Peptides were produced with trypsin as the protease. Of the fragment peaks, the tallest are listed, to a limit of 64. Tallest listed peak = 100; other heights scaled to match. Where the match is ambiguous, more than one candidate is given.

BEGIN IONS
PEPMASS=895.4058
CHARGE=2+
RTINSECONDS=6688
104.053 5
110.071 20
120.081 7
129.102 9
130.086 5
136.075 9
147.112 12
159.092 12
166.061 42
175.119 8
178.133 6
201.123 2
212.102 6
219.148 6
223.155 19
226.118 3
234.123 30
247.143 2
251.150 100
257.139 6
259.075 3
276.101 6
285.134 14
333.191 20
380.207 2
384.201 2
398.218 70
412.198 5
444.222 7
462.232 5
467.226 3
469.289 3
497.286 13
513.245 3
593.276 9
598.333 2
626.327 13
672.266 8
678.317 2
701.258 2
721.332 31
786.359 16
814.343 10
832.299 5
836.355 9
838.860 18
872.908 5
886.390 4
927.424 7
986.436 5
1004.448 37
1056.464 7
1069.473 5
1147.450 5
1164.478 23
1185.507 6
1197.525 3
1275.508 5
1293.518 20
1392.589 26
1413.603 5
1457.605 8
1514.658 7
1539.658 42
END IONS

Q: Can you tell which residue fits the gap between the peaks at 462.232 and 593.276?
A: The spacing of 131.044 matches methionine (M), whose residue mass is 131.040.

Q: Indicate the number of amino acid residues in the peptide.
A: 15 residues in total.

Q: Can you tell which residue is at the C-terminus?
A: Lysine (K)

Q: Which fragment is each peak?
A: {"y1 +K": 147.112, "y2 +W": 333.191, "y3 +E": 462.232, "y4 +M": 593.276, "y6 +GA": 721.332, "y7 +N[Deamidated]": 836.355, "y9 +PA": 1004.448, "y10 +C[Carbamidomethyl]": 1164.478, "y11 +E": 1293.518, "y12 +V": 1392.589, "y13 +F": 1539.658, "y14^2 +H": 838.860, "b2 +IH": 251.150, "b3 +F": 398.218, "b4 +V": 497.286, "b5 +E": 626.327, "b6 +C[Carbamidomethyl]": 786.359, "b9 +PAN[Deamidated]": 1069.473, "b11 +GA": 1197.525, "b13 +ME": 1457.605, "y1-H2O": 129.102, "y1-NH3": 130.086, "y3-H2O": 444.222, "y9-H2O": 986.436, "y10-NH3": 1147.450, "y11-H2O": 1275.508, "b3-H2O": 380.207, "a2": 223.155, "a4": 469.289, "a5": 598.333, "precursor-H2O^2": 886.390, "int. FV-CO": 219.148, "int. FV": 247.143, "int. HF-CO": 257.139, "int. HF": 285.134, "int. HFV": 384.201, "int. HFVE": 513.245, "imm M": 104.053, "imm H": 110.071, "imm F": 120.081, "imm W": 159.092}

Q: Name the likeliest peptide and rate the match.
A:
1. IHFVEC[Carbamidomethyl]PAN[Deamidated]GAMEWK: very strong

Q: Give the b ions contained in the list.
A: b2, b3, b4, b5, b6, b9, b11 and b13.

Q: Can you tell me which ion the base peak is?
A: At m/z 251.150 the ion is b2, which denotes the first 2 residues (IH), charge 1+.